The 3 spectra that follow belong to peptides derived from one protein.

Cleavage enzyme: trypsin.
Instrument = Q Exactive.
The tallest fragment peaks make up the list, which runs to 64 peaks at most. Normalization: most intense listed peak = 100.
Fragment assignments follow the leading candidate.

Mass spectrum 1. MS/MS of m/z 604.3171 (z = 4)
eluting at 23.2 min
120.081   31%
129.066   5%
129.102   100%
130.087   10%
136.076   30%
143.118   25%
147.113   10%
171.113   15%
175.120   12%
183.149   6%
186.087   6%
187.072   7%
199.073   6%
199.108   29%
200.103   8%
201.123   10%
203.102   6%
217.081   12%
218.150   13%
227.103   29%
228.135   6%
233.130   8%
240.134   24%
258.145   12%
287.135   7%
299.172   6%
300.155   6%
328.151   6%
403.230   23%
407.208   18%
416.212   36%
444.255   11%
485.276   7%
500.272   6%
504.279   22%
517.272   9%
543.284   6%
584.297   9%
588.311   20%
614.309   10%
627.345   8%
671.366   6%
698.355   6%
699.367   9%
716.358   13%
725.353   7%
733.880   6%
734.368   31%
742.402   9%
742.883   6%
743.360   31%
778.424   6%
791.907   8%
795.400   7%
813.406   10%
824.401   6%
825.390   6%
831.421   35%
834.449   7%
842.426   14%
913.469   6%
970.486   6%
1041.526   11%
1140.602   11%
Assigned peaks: 129.066 -> internal AG, 129.102 -> y1-H2O, 130.087 -> y1-NH3, 143.118 -> a2, 147.113 -> y1, 171.113 -> b2, 186.087 -> internal GQ, 187.072 -> internal GE, 199.073 -> internal ES-H2O, 199.108 -> internal PE-CO, 200.103 -> internal QA, 201.123 -> y2-NH3, 203.102 -> internal TT, 217.081 -> internal ES, 218.150 -> y2, 227.103 -> internal PE, 228.135 -> internal VAG, 240.134 -> internal EK-H2O, 258.145 -> internal EK, 287.135 -> internal TGQ, 299.172 -> internal VAGA, 300.155 -> b3, 328.151 -> internal PET, 403.230 -> y4, 407.208 -> y8-H2O 2+, 416.212 -> y8 2+, 485.276 -> b5, 504.279 -> y5, 614.309 -> b6, 699.367 -> b14 2+, 716.358 -> y7-H2O, 725.353 -> b7-H2O, 733.880 -> b15-H2O 2+, 734.368 -> y7, 742.883 -> b15 2+, 743.360 -> b7, 813.406 -> y8-H2O, 831.421 -> y8, 842.426 -> b8, 913.469 -> b9, 970.486 -> b10, 1041.526 -> b11
Proposed sequence: GIEKGEEVAGAVKESVPETTGQAK (99%)

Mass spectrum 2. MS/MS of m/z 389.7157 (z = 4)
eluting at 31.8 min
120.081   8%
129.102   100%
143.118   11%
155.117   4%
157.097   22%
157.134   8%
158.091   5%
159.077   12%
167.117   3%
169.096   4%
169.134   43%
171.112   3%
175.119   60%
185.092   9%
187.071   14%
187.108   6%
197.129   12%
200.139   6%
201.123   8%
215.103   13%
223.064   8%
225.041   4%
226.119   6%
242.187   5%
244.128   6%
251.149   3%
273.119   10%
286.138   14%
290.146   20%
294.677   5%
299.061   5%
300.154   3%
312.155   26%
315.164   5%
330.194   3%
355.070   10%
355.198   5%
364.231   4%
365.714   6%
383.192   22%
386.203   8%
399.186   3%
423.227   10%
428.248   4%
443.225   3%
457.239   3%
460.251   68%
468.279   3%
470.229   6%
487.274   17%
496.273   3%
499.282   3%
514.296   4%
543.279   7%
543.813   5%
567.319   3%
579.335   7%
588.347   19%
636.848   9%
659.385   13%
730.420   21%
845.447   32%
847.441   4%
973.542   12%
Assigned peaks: 143.118 -> internal AV-CO, 157.097 -> a2, 158.091 -> y1-NH3, 159.077 -> internal DA-CO, 169.134 -> internal PV-CO, 171.112 -> internal AV, 175.119 -> y1, 185.092 -> b2, 187.071 -> internal DA, 187.108 -> internal VD-CO, 197.129 -> internal PV, 200.139 -> internal AK, 215.103 -> internal VD, 242.187 -> internal IK, 244.128 -> internal KD, 273.119 -> y2-NH3, 286.138 -> internal VDA, 290.146 -> y2, 294.677 -> y5 2+, 300.154 -> internal DAI, 312.155 -> internal PVD, 315.164 -> internal KDA, 330.194 -> y6 2+, 365.714 -> y7 2+, 383.192 -> internal PVDA, 386.203 -> internal KDAA, 399.186 -> b4, 423.227 -> y8 2+, 428.248 -> internal DAIK, 443.225 -> y4-NH3, 460.251 -> y4, 470.229 -> b5, 487.274 -> y9 2+, 496.273 -> internal PVDAI, 543.813 -> y10 2+, 579.335 -> y11 2+, 588.347 -> y5, 636.848 -> y12 2+, 659.385 -> y6, 730.420 -> y7, 845.447 -> y8, 973.542 -> y9
Proposed sequence: SPVDAIKDAAKAVDR (99%)

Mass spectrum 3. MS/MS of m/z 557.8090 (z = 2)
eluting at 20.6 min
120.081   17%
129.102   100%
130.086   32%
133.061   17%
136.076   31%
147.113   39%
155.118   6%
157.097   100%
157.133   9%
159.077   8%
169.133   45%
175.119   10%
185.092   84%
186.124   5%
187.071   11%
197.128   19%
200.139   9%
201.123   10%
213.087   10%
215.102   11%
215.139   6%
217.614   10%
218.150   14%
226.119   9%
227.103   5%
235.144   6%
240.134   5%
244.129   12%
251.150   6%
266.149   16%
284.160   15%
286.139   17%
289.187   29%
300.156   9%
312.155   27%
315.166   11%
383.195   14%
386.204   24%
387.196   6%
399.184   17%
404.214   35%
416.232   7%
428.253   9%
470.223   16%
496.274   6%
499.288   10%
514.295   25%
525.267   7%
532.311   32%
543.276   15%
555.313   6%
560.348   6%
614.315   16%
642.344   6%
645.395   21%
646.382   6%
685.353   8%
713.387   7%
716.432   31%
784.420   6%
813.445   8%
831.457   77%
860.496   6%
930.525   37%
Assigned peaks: 129.102 -> y1-H2O, 130.086 -> y1-NH3, 147.113 -> y1, 157.097 -> a2, 159.077 -> internal DA-CO, 169.133 -> internal PV-CO, 185.092 -> b2, 187.071 -> internal DA, 197.128 -> internal PV, 200.139 -> y2-H2O, 201.123 -> y2-NH3, 215.102 -> internal VD, 218.150 -> y2, 244.129 -> internal KD, 266.149 -> b3-H2O, 284.160 -> b3, 286.139 -> internal VDA, 289.187 -> y3, 300.156 -> internal DAI, 312.155 -> internal PVD, 315.166 -> internal KDA, 383.195 -> internal PVDA, 386.204 -> y4-H2O, 399.184 -> b4, 404.214 -> y4, 416.232 -> y8 2+, 428.253 -> internal DAIK, 470.223 -> b5, 496.274 -> internal PVDAI, 514.295 -> y10 2+, 532.311 -> y5, 645.395 -> y6, 716.432 -> y7, 813.445 -> y8-H2O, 831.457 -> y8, 930.525 -> y9
Proposed sequence: SPVDAIKDAAK (99%)

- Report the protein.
  Lea domain protein (AA0117_g513, A0A177DXP4, Alternaria alternata).

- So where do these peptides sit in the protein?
  SPVDAIKDAAK (22-32), SPVDAIKDAAKAVDR (22-36), GIEKGEEVAGAVKESVPETTGQAK (45-68).

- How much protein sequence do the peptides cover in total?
  That is 39 of 104 residues, so 38%.